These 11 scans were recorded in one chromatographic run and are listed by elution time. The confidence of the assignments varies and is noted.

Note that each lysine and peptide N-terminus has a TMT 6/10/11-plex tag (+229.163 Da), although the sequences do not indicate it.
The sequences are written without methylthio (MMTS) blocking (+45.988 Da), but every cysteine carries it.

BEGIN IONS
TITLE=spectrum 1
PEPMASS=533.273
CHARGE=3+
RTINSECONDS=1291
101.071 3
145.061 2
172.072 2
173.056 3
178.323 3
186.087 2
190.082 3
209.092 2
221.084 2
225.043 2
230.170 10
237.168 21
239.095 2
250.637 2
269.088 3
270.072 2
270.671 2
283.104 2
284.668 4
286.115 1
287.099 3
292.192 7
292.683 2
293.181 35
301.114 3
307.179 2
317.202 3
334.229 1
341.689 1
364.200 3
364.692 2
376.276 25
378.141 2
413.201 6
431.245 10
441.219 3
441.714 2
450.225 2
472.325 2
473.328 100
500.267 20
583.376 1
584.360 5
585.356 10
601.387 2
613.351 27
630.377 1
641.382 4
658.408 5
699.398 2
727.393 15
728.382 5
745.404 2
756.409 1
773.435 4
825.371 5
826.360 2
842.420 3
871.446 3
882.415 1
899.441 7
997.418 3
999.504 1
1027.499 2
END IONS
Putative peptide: SNS(+79.97)LNN(+0.98)GQPK
Confidence in the match: 90%
Modified residues: phosphorylation on S3 and deamidation on N6 | Elemental formula: C58[13C]8H111N16[15N]2O25P | Calculated monoisotopic mass: 1596.7914 Da | Explained intensity: 70% | Protein: Isoform 3 of Kinesin-like protein KIF1B (Kif1b, Q60575-3)
Assignments: 473.328: y2 | 613.351: b4-98 | 376.276: y1 | 237.168: y2^2+ | 500.267: b3-98 | 727.393: b5-98 | 431.245: b2 | 230.170: intact tag | 899.441: b7-98 | 825.371: b5 | 584.360: y3-17 | 658.408: y4 | 773.435: y5 | 641.382: y4-17 | 317.202: b1 | 101.071: imm Q | 173.056: int(N(+0.98)G) | 287.099: int(NN(+0.98)G) | 301.114: int(N(+0.98)GQ) | 997.418: b7 | 842.420: b6-98 | 186.087: int(GQ) | 145.061: int(N(+0.98)G-28) | 601.387: y3 | 1027.499: b8-98 | 292.683: y3-17^2+ | 583.376: y3-18 | 756.409: y5-17

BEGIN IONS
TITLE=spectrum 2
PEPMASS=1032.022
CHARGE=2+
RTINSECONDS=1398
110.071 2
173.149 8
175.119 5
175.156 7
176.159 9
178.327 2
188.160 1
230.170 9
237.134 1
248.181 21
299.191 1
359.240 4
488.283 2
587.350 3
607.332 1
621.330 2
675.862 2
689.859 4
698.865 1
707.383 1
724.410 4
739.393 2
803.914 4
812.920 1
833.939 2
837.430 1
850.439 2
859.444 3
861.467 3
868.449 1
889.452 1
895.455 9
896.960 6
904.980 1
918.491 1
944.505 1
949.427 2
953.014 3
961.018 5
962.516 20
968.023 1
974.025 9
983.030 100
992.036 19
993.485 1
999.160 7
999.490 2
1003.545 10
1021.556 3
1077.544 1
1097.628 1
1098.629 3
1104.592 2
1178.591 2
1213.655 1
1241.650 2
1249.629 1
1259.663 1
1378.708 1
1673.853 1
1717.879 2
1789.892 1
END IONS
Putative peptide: ARSTS(+79.97)ATDTHHVELAR at M+2
Confidence in the match: 35%
Other contenders: ARS(+79.97)TSATDTHHVELAR at M+2 (confidence 35%); ARST(+79.97)SATDTHHVELAR at M+2 (confidence 15%)
Protein: Branched-chain alpha-ketoacid dehydrogenase kinase (Bckdk, O55028)
Assignments under the best match: 962.516: y8 | 230.170: intact tag | 175.119: y1 | 359.240: y3 | 724.410: y6 | 859.444: b14-98^2+ | 861.467: y7 | 587.350: y5 | 488.283: y4 | 110.071: imm H | 1178.591: y10 | 1717.879: b14-98 | 1077.544: y9 | 944.505: y8-18 | 1249.629: y11 | 707.383: y6-17

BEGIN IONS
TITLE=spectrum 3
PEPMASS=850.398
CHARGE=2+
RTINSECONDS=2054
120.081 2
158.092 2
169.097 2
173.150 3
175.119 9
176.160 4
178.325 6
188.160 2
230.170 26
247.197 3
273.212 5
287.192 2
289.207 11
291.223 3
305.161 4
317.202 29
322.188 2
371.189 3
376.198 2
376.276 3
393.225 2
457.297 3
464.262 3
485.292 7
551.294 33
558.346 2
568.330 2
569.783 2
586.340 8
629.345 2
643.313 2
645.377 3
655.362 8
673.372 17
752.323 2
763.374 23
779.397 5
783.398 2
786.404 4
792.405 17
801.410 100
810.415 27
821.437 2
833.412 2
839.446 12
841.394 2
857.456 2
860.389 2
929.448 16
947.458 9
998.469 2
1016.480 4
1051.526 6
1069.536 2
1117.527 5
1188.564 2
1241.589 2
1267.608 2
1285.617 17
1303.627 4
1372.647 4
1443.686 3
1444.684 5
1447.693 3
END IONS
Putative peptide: SPATSPS(+79.97)PDSAAFR
Confidence in the match: 80%
Other contenders: SPATS(+79.97)PSPDSAAFR (confidence 15%)
Protein: Tensin-1 (Tns1, E9Q0S6)
Assignments under the best match: 801.410: prec-98^2+ | 551.294: y5 | 317.202: b1 | 230.170: intact tag | 763.374: y7 | 673.372: b5 | 1285.617: y13-98 | 929.448: y9-98 | 839.446: b7-98 | 289.207: a1 | 175.119: y1 | 586.340: b4 | 655.362: b5-18 | 485.292: b3 | 1051.526: b9-98 | 1117.527: y11-98 | 305.161: y2-17 | 645.377: a5 | 464.262: y4 | 457.297: a3 | 393.225: y3 | 643.313: y13-98^2+ | 322.188: y2 | 558.346: a4 | 169.097: int(PA) | 1188.564: y12-98 | 158.092: y1-17 | 376.198: y3-17 | 841.394: prec-18^2+ | 120.081: imm F | 568.330: b4-18

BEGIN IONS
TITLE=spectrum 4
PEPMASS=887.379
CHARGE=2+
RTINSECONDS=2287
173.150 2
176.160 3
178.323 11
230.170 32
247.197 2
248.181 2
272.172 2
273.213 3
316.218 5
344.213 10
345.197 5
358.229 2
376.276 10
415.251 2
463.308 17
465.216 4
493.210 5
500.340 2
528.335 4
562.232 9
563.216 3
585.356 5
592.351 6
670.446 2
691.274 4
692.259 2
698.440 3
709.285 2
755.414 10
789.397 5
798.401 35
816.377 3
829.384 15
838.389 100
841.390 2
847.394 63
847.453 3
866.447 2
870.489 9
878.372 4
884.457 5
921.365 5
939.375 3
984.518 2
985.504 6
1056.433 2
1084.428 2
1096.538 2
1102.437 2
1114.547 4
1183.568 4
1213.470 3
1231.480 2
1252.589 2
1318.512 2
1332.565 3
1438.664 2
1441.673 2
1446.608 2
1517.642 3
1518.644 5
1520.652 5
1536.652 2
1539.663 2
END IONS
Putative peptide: NCS(+79.97)ETQ(+0.98)YESK
Confidence in the match: 90%
Modified residues: phosphorylation on S3 and deamidation on Q6 | Elemental formula: C64[13C]8H115N14[15N]2O29PS2 | Calculated monoisotopic mass: 1772.7404 Da | Explained intensity: 52% | Protein: 14-3-3 protein gamma (Ywhag, P61982)
Assignments: 838.389: prec-98^2+ | 230.170: intact tag | 463.308: y2 | 344.213: b1 | 755.414: y4 | 376.276: y1 | 562.232: b3-98 | 592.351: y3 | 985.504: y6 | 493.210: b2 | 921.365: b6-98 | 884.457: y5 | 316.218: a1 | 465.216: a2 | 878.372: prec-18^2+ | 1183.568: y8-98 | 691.274: b4-98 | 1114.547: y7 | 1213.470: b8-98 | 1332.565: y9-98 | 1084.428: b7-98 | 1096.538: y7-18 | 866.447: y5-18

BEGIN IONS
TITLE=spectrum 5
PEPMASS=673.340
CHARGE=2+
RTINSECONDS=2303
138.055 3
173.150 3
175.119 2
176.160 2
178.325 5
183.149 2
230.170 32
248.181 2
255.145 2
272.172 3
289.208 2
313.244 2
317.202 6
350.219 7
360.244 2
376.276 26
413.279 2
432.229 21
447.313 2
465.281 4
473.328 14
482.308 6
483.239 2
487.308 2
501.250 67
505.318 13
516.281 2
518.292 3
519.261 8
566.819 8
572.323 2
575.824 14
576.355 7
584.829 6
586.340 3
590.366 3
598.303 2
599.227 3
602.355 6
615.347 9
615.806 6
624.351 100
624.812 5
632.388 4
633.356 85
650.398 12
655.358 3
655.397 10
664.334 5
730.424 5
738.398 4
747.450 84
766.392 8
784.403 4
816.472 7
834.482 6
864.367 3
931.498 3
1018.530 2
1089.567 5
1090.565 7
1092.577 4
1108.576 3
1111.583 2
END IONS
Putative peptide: SDS(+79.97)PPAPLRP
Confidence in the match: 99%
Modified residues: phosphorylation on S3 | Elemental formula: C53[13C]4H94N14[15N]O20P | Calculated monoisotopic mass: 1344.6642 Da | Explained intensity: 57% | Protein: Striated muscle-specific serine/threonine-protein kinase (Speg, Q62407) | Cleavage: one end was not made by the enzyme
Assignments: 624.351: prec-98^2+ | 747.450: y7 | 501.250: b3-98 | 230.170: intact tag | 432.229: b2 | 650.398: y6 | 566.819: b9-98^2+ | 766.392: b6-98 | 816.472: y8-98 | 482.308: y4 | 615.806: b9^2+ | 317.202: b1 | 664.334: prec-18^2+ | 730.424: y7-17 | 632.388: int(PPAPLR) | 465.281: y4-17 | 864.367: b6 | 931.498: y9-98 | 599.227: b3 | 272.172: y2 | 289.208: a1 | 255.145: y2-17 | 598.303: b4-98

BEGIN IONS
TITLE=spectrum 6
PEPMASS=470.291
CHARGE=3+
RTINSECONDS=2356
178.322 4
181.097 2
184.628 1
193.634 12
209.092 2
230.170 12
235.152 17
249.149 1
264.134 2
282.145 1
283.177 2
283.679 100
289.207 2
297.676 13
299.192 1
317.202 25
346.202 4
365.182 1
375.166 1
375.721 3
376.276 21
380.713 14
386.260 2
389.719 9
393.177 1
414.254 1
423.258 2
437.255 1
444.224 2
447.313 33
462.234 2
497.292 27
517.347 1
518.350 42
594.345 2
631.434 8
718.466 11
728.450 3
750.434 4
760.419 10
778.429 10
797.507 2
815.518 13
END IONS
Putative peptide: SPT(-18.01)PPSIAAK
Confidence in the match: 85%
Modified residues: dehydration on T3 | Elemental formula: C59[13C]8H111N13[15N]2O17 | Calculated monoisotopic mass: 1407.8491 Da | Explained intensity: 54% | Protein: Titin (Ttn, A2ASS6)
Assignments: 518.350: y3 | 447.313: y2 | 497.292: b3 | 317.202: b1 | 376.276: y1 | 815.518: y6 | 230.170: intact tag | 718.466: y5 | 760.419: b6-18 | 778.429: b6 | 631.434: y4 | 750.434: a6 | 797.507: y6-18 | 181.097: int(PT(-18.01)) | 462.234: int(PT(-18.01)PPS) | 289.207: a1 | 264.134: int(PPS-18) | 594.345: b4 | 386.260: a2 | 414.254: b2 | 282.145: int(PPS) | 365.182: int(T(-18.01)PPS)

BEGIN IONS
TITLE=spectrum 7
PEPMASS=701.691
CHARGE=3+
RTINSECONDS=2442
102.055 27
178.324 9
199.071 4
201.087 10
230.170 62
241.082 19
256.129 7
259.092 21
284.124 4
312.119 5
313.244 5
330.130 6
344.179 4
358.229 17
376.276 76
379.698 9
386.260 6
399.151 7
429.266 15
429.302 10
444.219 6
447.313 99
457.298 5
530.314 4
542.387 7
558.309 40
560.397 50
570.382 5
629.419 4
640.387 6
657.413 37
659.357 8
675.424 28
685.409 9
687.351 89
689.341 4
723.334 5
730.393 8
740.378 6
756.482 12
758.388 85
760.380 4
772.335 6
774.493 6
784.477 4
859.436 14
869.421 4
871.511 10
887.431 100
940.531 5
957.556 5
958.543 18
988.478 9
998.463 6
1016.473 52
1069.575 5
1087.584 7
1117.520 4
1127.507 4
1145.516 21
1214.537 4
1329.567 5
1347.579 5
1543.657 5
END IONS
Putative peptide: QAEEAEEQ(-17.03)ANTNLSK
Confidence in the match: 30%
Other contenders: QAEEAEEQAN(-17.03)TNLSK (confidence 20%); QAEEAEEQANTN(-17.03)LSK (confidence 20%)
Assignments under the best match: 887.431: b6 | 687.351: b4 | 758.388: b5 | 376.276: y1 | 230.170: intact tag | 1016.473: b7 | 558.309: b3 | 102.055: imm E | 259.092: int(EE) | 241.082: int(EQ(-17.03)) | 958.543: y7-18 | 358.229: b1 | 429.266: b2 | 859.436: a6 | 201.087: int(AE) | 988.478: a7 | 659.357: a4 | 730.393: a5 | 740.378: b5-18 | 998.463: b7-18 | 330.130: int(AEE) | 1069.575: y8-18 | 312.119: int(EQ(-17.03)A) | 530.314: a3 | 869.421: b6-18 | 1127.507: b8

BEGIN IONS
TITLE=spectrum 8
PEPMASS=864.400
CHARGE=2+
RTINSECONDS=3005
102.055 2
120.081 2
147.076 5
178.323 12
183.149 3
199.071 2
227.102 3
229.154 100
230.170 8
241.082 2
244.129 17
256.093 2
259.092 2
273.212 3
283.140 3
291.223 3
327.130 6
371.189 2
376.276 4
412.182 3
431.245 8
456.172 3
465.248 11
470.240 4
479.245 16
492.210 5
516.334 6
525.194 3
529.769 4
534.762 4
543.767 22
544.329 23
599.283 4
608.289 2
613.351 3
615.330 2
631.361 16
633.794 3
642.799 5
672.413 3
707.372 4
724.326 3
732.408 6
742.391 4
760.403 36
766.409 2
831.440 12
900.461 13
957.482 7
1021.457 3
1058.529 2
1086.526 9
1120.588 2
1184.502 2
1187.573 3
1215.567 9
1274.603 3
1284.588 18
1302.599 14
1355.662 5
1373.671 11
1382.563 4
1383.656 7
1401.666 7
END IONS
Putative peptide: GGSISEAS(+79.97)GEESVPL
Confidence in the match: 99%
Modified residues: phosphorylation on S8 | Elemental formula: C66[13C]4H116N16[15N]O31P | Calculated monoisotopic mass: 1726.7865 Da | Explained intensity: 56% | Protein: Junctional sarcoplasmic reticulum protein 1 (Jsrp1, Q3MI48) | Cleavage: one end was not made by the enzyme
Assignments: 229.154: y2 | 760.403: b6 | 544.329: b4 | 631.361: b5 | 1302.599: b12-98 | 900.461: b8-98 | 831.440: b7 | 1086.526: b10-98 | 1215.567: b11-98 | 431.245: b3 | 230.170: intact tag | 957.482: b9-98 | 1401.666: b13-98 | 732.408: a6 | 516.334: a4 | 1382.563: b12-18 | 742.391: b6-18 | 613.351: b5-18 | 1184.502: b10 | 241.082: int(EE-18) | 259.092: int(EE) | 102.055: imm E

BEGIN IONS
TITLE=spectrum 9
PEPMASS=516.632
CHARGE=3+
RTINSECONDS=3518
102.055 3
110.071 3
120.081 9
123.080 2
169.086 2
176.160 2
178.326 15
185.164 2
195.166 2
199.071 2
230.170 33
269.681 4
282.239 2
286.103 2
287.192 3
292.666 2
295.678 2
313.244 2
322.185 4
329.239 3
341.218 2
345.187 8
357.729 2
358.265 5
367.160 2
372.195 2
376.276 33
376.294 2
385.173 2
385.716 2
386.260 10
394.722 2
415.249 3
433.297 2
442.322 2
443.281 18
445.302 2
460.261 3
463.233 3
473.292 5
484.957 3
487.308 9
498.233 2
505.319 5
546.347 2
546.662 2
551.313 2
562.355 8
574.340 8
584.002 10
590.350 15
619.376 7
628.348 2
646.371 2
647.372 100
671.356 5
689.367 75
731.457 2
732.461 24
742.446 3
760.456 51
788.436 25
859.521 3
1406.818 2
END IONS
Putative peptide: GVGFGLVDS(-18.01)EK
Confidence in the match: 85%
Modified residues: dehydration on S9 | Elemental formula: C65[13C]8H116N14[15N]2O20 | Calculated monoisotopic mass: 1546.8761 Da | Explained intensity: 81% | Protein: Calsequestrin-1 (Casq1, O09165)
Assignments: 647.372: b5 | 689.367: y4 | 760.456: b6 | 376.276: y1 | 230.170: intact tag | 788.436: y5 | 732.461: a6 | 443.281: b3 | 590.350: b4 | 386.260: b2 | 120.081: imm F | 487.308: y2-18 | 574.340: y3 | 345.187: y4^2+ | 562.355: a4 | 619.376: a5 | 505.319: y2 | 671.356: y4-18 | 358.265: a2 | 287.192: b1 | 859.521: b7 | 742.446: b6-18 | 102.055: imm E | 199.071: int(S(-18.01)E) | 394.722: y5^2+ | 385.716: y5-18^2+

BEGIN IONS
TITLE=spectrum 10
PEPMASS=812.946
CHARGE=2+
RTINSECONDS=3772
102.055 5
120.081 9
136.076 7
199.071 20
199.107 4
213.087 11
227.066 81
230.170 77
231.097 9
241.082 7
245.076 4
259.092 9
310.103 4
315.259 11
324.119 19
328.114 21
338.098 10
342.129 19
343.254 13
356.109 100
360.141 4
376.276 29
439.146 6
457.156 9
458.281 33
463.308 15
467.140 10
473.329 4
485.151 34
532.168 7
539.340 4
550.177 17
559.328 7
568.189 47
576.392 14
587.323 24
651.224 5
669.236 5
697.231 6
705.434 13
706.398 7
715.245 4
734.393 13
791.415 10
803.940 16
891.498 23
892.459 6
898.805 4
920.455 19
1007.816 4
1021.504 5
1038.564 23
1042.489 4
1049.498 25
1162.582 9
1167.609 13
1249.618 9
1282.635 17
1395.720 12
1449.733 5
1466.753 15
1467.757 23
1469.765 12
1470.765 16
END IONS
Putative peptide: LDEFGEQ(+0.98)LSK
Confidence in the match: 99%
Modified residues: deamidation on Q7 | Elemental formula: C67[13C]8H119N13[15N]2O24 | Calculated monoisotopic mass: 1623.8761 Da | Explained intensity: 43%
Assignments: 230.170: intact tag | 458.281: b2 | 376.276: y1 | 1049.498: b7 | 587.323: b3 | 891.498: y6 | 1038.564: y7 | 920.455: b6 | 1282.635: y9 | 803.940: prec-18^2+ | 463.308: y2 | 576.392: y3 | 705.434: y4 | 734.393: b4 | 343.254: b1 | 1167.609: y8 | 315.259: a1 | 791.415: b5 | 120.081: imm F | 1162.582: b8 | 1249.618: b9 | 706.398: a4 | 559.328: a3 | 892.459: a6 | 102.055: imm E | 1021.504: a7

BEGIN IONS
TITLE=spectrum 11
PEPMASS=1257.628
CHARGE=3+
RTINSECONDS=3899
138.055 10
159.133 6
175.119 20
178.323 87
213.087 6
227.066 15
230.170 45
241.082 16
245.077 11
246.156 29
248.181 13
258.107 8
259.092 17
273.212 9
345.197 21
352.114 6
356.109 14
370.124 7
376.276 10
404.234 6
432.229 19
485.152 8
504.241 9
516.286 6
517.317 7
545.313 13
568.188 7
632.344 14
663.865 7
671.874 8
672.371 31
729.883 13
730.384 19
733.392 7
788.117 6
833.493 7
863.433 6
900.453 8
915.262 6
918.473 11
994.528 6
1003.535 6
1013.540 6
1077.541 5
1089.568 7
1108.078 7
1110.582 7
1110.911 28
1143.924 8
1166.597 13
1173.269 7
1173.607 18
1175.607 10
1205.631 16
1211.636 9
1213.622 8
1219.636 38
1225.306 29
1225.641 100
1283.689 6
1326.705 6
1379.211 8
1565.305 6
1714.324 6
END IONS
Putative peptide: DSLSTGQGLSKS(+79.97)QQELDDALQ(+0.98)IGSLREEAR
Confidence in the match: 85%
Modified residues: phosphorylation on S12 and deamidation on Q21 | Elemental formula: C148[13C]8H263N42[15N]2O61P | Calculated monoisotopic mass: 3769.8777 Da | Explained intensity: 32% | Protein: Transforming, acidic coiled-coil containing protein 2 (Tacc2, E9Q8T1)
Assignments: 230.170: intact tag | 672.371: y12^2+ | 246.156: y2 | 345.197: b1 | 175.119: y1 | 432.229: b2 | 730.384: y13^2+ 13C | 632.344: b4 | 729.883: y13^2+ | 545.313: b3 | 918.473: b7 | 1175.607: b10 | 504.241: y4 | 900.453: b7-18 | 733.392: b5 | 1108.078: b17-98^2+ | 517.317: a3 | 404.234: a2 | 1013.540: y9-17 | 1326.705: y12-17

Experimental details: Species: Mus musculus. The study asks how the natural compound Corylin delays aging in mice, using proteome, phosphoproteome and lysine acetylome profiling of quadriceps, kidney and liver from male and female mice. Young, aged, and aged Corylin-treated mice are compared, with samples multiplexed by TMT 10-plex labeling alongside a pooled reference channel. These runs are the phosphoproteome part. Conditions of this sample: strain: C57BL/6J; material: quadriceps muscle; extract: TiO2 phosphopeptide enrichment (acetyl-lysine flow-through); sex: male; mixed groups: young, aged, aged + Corylin, pooled reference. Digestion protease: trypsin. Measured on Orbitrap Fusion Lumos.